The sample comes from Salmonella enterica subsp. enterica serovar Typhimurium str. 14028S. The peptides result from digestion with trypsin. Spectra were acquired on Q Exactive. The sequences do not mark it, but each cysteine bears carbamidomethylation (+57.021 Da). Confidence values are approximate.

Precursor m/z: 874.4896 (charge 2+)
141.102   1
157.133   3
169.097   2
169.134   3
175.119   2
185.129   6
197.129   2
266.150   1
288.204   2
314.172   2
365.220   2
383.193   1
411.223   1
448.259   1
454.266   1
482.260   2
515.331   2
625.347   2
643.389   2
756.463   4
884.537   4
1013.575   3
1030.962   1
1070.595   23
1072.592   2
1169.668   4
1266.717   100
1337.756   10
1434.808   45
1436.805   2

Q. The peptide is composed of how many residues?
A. 16 residues.

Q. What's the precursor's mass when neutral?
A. Result 1746.965 Da; calc: (m/z − 1.00728) × 2.

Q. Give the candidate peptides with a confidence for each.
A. LAEPAPVGEQLQNILR
Reliability: confident, 99%

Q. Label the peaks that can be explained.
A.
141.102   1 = internal PA-CO
157.133   3 = a2
169.097   2 = internal PA
169.134   3 = internal PV-CO
175.119   2 = y1
185.129   6 = b2
197.129   2 = internal PV
266.150   1 = internal PAP
288.204   2 = y2
314.172   2 = b3
365.220   2 = internal PAPV
383.193   1 = internal PVGE
411.223   1 = b4
448.259   1 = n/a
454.266   1 = a5
482.260   2 = b5
515.331   2 = y4
625.347   2 = y11-NH3 2+
643.389   2 = y5
756.463   4 = n/a
884.537   4 = y7
1013.575   3 = y8
1030.962   1 = n/a
1070.595   23 = y9
1072.592   2 = n/a
1169.668   4 = y10
1266.717   100 = y11
1337.756   10 = y12
1434.808   45 = y13
1436.805   2 = n/a

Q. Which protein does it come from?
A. Putative NAD(P)H nitroreductase (ydjA, A0A0F6B0M6, Salmonella typhimurium), residues 16 to 31 (other genes whose proteins hold it: 25).